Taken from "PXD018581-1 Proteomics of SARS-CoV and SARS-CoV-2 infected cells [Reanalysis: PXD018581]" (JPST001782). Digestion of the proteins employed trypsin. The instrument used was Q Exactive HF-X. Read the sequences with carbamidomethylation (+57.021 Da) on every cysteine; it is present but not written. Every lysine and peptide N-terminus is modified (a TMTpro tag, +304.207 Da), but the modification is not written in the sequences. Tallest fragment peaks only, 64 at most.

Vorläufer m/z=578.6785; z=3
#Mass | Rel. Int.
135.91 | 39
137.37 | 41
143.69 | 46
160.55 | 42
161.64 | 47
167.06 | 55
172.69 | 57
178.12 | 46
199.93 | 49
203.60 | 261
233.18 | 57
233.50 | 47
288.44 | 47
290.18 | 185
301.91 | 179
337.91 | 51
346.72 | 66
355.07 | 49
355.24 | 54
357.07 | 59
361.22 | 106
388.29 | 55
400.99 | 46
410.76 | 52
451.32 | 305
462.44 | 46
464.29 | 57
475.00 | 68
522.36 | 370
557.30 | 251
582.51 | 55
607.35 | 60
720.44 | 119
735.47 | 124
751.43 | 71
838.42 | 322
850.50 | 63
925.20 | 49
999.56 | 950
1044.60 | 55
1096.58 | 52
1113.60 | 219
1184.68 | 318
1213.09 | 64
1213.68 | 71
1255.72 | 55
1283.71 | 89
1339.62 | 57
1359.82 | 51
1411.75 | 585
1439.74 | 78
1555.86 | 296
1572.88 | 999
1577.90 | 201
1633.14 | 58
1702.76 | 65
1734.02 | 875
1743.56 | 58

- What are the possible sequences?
  RYIFDNVAK
Confidence: 0.99

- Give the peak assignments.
  451.32  y1+
522.36  y2+
735.47  y4+
850.50  y5+
999.56  b5+
1113.60  b6+
557.30  b6++
1283.71  b8+
607.35  b2-NH3+
720.44  b3-NH3+
1096.58  b6-NH3+
1734.02  parent+

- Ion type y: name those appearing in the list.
  y1, y2, y4 and y5.

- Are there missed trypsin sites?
  1 (after R1).

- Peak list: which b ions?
  b5, b6 and b8.

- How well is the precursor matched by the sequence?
  Theoretical m/z = 578.6780, thus error = +0.9 ppm.